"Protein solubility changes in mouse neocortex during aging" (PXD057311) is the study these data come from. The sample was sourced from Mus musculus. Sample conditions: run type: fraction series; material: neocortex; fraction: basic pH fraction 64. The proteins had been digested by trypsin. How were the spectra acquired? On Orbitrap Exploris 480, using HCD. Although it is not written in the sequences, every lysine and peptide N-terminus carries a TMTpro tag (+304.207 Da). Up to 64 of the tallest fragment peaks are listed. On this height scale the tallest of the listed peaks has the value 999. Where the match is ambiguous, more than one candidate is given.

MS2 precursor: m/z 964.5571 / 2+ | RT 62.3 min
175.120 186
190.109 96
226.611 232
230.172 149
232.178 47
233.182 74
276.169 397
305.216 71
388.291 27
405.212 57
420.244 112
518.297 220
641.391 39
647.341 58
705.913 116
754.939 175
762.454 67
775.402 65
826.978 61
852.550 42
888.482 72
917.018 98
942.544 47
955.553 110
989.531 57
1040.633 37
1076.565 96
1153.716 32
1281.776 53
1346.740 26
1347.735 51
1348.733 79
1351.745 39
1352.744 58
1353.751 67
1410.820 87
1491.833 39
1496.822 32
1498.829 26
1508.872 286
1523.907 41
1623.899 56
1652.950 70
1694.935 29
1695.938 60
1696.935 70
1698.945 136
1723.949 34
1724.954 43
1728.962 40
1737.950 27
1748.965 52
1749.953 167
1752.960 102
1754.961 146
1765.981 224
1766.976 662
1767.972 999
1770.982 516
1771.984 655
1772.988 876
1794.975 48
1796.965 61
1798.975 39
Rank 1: DKSTLQEIETR
Reliability: 99%
Elemental formula: C70[13C]14H144N18[15N]4O28 | Error: +6.5 ppm | Backbone bonds with an ion: 10 of 10 | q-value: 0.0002 | Source protein: Ephexin-1 (Ngef, Q8CHT1) | Organism: Mus musculus
Peak annotations: 175.12: y(1), 276.17: y(2), 405.21: y(3), 518.30: y(4), 647.34: y(5), 775.40: y(6), 888.48: y(7), 989.53: y(8), 1076.57: y(9), 1508.87: y(10), 754.94: y(10) 2+, 420.24: b(1), 852.55: b(2), 1040.63: b(4), 1153.72: b(5), 1281.78: b(6), 641.39: b(6) 2+, 1410.82: b(7), 705.91: b(7) 2+, 1523.91: b(8), 762.45: b(8) 2+, 1652.95: b(9), 826.98: b(9) 2+, 1491.83: y(10)-NH3, 955.55: prec-H2O 2+, 305.22: cleaved tag